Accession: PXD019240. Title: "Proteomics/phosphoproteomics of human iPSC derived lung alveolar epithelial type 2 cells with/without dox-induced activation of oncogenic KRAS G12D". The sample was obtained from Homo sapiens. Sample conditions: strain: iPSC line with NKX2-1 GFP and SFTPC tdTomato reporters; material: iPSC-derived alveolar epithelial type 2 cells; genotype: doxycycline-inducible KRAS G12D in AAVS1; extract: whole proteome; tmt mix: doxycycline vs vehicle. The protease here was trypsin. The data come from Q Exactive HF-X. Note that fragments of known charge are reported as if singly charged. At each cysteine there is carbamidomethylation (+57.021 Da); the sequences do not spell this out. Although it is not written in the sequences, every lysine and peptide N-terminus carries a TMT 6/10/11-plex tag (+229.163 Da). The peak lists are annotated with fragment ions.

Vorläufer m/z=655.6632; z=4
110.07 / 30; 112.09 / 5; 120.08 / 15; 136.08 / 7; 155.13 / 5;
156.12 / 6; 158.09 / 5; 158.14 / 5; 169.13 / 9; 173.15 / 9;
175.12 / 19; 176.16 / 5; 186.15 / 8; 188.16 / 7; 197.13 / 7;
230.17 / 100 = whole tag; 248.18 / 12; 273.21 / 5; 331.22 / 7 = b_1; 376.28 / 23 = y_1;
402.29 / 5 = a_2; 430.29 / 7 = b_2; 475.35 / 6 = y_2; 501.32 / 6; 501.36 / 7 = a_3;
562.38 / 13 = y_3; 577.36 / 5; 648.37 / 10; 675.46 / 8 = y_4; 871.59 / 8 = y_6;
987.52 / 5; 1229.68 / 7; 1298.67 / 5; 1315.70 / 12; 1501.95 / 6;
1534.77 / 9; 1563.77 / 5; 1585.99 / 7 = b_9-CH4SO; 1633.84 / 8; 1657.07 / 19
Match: TVVM[Oxidation]DKSKGVPVISVK [0.90]
Mods: oxidation on M4; Molecular formula: C107[13C]16H215N23[15N]4O31S; Explained intensity: 43%; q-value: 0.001; Source protein: Scaffold attachment factor B1 (SAFB, Q15424); Protein positions: 563-578; Species: Homo sapiens; Precursor neutral mass: 2618.624 Da